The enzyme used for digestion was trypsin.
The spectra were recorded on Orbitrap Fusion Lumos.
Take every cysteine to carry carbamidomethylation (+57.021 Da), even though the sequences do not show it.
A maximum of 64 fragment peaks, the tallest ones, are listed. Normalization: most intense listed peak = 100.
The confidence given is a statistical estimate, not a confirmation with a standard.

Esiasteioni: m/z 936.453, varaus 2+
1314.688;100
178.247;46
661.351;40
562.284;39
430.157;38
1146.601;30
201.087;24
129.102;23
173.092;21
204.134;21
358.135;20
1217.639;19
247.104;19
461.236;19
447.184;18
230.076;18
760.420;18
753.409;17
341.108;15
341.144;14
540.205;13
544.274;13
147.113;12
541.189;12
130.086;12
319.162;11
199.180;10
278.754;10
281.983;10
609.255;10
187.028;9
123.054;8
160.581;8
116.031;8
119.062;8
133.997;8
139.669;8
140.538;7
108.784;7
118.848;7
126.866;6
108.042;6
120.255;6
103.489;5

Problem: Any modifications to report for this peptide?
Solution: No, nothing to report.

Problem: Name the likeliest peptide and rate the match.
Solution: AENDQPAGDLTVVTAADGK - 99%

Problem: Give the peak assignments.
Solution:
- y1, 147.113
- y2, 204.134
- y3, 319.162
- y5, 461.236
- y6, 562.284
- y7, 661.351
- y8, 760.420
- y12, 1146.601
- y13, 1217.639
- y14, 1314.688
- b2, 201.087
- b4, 430.157
- y1-H2O, 129.102
- y1-NH3, 130.086
- y6-H2O, 544.274
- b5-H2O, 540.205
- b5-NH3, 541.189
- a2, 173.092
- int(ND), 230.076
- int(DQP), 341.144
- int(NDQ), 358.135

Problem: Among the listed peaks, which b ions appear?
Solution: b2 and b4.

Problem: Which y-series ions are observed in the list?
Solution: y1, y2, y3, y5, y6, y7, y8, y12, y13 and y14.